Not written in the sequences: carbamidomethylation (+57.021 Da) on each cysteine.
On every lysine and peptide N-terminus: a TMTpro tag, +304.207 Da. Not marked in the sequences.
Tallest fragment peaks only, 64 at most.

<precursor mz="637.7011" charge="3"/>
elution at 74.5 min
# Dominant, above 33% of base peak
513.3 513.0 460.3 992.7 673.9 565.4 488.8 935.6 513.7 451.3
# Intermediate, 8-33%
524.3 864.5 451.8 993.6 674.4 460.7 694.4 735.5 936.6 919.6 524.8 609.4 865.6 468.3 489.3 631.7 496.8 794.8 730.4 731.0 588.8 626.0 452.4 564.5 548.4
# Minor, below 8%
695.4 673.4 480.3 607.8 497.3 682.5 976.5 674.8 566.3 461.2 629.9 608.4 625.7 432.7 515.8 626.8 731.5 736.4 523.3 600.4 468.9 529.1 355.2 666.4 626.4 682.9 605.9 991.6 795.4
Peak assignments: [(451.3, "y1 +K"), (565.4, "y2 +N"), (694.4, "y3 +E"), (919.6, "y5 +PQ"), (460.3, "y5²⁺"), (976.5, "y6 +G"), (488.8, "y6²⁺"), (524.3, "y7²⁺ +A"), (588.8, "y8²⁺ +E"), (523.3, "b2 +AF"), (735.5, "b4 +LV"), (864.5, "b5 +E"), (935.6, "b6 +A"), (468.3, "b6²⁺"), (992.7, "b7 +G"), (496.8, "b7²⁺"), (609.4, "b9²⁺ +PQ"), (673.9, "b10²⁺ +E"), (731.0, "b11²⁺ +N"), (548.4, "y2-NH3"), (600.4, "b9-H2O²⁺"), (608.4, "a3"), (566.3, "y2 isotope"), (695.4, "y3 isotope"), (736.4, "b4 isotope"), (865.6, "b5 isotope"), (936.6, "b6 isotope"), (993.6, "b7 isotope")]
Top hit: AFLVEAGPQENK
Est. probability: 99%
Formula: C74[13C]14H141N17[15N]4O25
Monoisotopic mass: 1910.0759 Da
Precursor mass error: +2.9 ppm
Share of listed intensity explained: 55%
Bonds covered: 8 of 11
Specificity: one end was not made by the enzyme
Order not shown by the fragments: A1-F2, L3-V4, P8-Q9

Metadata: The sample is from Macaca mulatta. Proteolysis: trypsin. For these measurements the instrument was Orbitrap Fusion. Fragment m/z values are accurate only to about 0.5.